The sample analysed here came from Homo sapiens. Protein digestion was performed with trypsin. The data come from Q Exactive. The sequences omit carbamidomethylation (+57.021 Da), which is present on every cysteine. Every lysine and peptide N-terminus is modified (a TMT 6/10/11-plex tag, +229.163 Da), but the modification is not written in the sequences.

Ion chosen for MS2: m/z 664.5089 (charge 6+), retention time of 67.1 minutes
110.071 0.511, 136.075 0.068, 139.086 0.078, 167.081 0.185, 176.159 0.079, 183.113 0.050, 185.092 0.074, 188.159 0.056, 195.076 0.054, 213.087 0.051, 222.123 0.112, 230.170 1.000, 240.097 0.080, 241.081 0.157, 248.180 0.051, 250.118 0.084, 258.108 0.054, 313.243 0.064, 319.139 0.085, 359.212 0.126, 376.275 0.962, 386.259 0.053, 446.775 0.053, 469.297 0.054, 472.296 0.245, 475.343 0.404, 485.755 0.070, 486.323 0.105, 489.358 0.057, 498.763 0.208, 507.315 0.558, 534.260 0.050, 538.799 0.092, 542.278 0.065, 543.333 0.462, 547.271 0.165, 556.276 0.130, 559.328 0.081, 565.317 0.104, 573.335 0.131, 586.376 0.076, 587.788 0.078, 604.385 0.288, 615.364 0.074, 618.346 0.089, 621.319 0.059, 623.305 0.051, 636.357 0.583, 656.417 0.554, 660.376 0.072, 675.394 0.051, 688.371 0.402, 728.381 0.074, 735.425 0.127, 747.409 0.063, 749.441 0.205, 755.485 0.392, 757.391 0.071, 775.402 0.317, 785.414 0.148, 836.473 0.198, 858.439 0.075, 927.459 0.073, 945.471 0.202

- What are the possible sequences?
  EIAIVHS(+79.97)DAEKEQEEEEQKQEMEVK
Probability: 0.99

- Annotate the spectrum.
  376.275	y1
475.343	y2
604.385	y3
735.425	y4
675.394	y7(2+)
359.212	b1
472.296	b2
543.333	b3
656.417	b4
755.485	b5
446.775	b6(2+)
587.788	b8(2+)
623.305	b9(2+)
586.376	y3-H2O
538.799	b8-H3PO4(2+)
615.364	internal KEQ
110.071	imm H
230.170	cleaved tag

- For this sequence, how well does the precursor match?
  The computed m/z is 664.5090; the error is therefore -0.1 ppm.

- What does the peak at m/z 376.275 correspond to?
  m/z 376.275 is due to y1, that is, the last residue (K), charge 1+.

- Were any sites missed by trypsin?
  2 altogether: after K11 and K19.